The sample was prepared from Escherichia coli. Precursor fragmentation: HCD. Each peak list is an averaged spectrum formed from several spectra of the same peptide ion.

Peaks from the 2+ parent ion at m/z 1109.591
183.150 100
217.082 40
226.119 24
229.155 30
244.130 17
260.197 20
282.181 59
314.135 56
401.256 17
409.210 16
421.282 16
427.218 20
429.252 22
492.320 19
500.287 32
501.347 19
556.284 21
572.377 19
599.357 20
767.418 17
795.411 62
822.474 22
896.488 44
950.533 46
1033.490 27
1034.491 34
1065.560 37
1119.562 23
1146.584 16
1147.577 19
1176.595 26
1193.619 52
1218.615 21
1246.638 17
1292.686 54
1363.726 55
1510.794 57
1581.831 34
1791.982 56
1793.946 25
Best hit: SEPLPLAFAVQDGASYAGAILK
Reliability: 0.99
Mods: none; Bonds covered: 13 of 21; Organism: Escherichia coli; Order not fixed by the main ion series: S1-E2, P5-L6, G13-A14, S15-Y16, A17-I20, L21-K22
Assigned peaks: 217.082 is b(2) | 260.197 is y(2) | 282.181 is internal PLA | 314.135 is b(3) | 409.210 is b(4)-H2O | 421.282 is internal PLPL | 427.218 is b(4) | 429.252 is internal PLAF | 492.320 is internal PLPLA | 500.287 is internal PLAFA | 572.377 is y(6) | 599.357 is internal PLAFAV | 822.474 is y(8) | 896.488 is y(18)(2+) | 950.533 is y(10) | 1065.560 is y(11) | 1176.595 is y(12)-NH3 | 1193.619 is y(12) | 1292.686 is y(13) | 1363.726 is y(14) | 1510.794 is y(15) | 1581.831 is y(16) | 1791.982 is y(18)